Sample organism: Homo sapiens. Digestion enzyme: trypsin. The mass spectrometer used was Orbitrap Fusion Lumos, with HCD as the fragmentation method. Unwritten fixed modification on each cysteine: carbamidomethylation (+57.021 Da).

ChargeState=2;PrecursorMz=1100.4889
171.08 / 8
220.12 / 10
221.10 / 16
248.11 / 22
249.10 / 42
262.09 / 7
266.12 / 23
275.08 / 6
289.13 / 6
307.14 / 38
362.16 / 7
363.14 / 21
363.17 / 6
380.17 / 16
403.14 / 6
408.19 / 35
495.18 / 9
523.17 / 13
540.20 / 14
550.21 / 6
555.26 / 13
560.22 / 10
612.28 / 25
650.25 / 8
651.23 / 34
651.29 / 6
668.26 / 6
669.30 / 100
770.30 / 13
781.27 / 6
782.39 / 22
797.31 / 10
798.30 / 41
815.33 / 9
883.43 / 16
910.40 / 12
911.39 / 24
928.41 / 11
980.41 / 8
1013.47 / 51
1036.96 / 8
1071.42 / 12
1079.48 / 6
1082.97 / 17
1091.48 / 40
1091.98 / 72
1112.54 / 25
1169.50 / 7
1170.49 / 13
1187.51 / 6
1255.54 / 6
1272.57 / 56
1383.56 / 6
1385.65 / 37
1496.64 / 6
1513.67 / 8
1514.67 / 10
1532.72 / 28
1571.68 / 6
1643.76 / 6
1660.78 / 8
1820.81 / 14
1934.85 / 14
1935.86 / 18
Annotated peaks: none
Rank 1: unidentified
Measured neutral mass: 2198.963 Da